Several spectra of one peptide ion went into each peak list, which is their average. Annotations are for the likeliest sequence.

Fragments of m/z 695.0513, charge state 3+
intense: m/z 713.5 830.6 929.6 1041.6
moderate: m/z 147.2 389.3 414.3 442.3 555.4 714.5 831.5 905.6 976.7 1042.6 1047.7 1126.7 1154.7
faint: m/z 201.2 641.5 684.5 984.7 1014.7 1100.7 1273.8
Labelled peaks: {"y1+": 147.2, "y3+": 389.3, "a4+": 414.3, "b4+": 442.3, "b5+": 555.4, "b7+": 713.5, "b7+ iso1": 714.5, "y7+": 830.6, "y7+ iso1": 831.5, "y8+": 929.6, "b10+": 984.7, "b11+": 1041.6, "a12+": 1126.7, "b12+": 1154.7, "y12+": 1273.8}
Interpretation: TRSPLSAPSSGIVAEQLIEK, confident
Modified residues: none | Theoretical neutral mass: 2082.1321 Da | Share of listed intensity explained: 80% | Residues the ladder does not order: T1-P4, S6-A7, A14-L17, I18-E19

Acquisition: The biological material was derived from Zea mays. Fragmentation | HCD. Fragment m/z values are accurate only to about 0.5.